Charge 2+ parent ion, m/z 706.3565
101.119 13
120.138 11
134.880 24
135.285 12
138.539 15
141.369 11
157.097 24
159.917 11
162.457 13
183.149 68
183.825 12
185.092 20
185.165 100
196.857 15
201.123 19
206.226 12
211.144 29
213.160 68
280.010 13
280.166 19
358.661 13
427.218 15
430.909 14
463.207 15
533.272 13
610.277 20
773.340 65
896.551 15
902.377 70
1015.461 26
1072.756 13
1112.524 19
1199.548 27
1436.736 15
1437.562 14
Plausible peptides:
* VLSPLEYFRQC[+57.0215]	99%
Explained intensity: 68% | Bond coverage: 7 of 10 | Source protein: Mucin-2 (Fcgbp, E9Q9C6) | Protein's organism: Mus musculus | Specificity: one end was not made by the enzyme | Residues whose order the peaks leave open: V1-L2, R9-C11
Peak labels: 185.165 = a2, 902.377 = y6, 183.149 = PL-CO internal, 213.160 = b2, 773.340 = y5, 211.144 = PL internal, 1199.548 = y9, 1015.461 = y7, 157.097 = SP-CO internal, 610.277 = y4, 185.092 = SP internal, 1112.524 = y8, 201.123 = LS internal, 463.207 = y3, 427.218 = SPLE internal

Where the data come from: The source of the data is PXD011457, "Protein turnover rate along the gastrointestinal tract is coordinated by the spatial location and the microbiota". Species sampled: Mus musculus. Experimental condition: treatment: germ-free. Digestion: trypsin. Fragmented using HCD.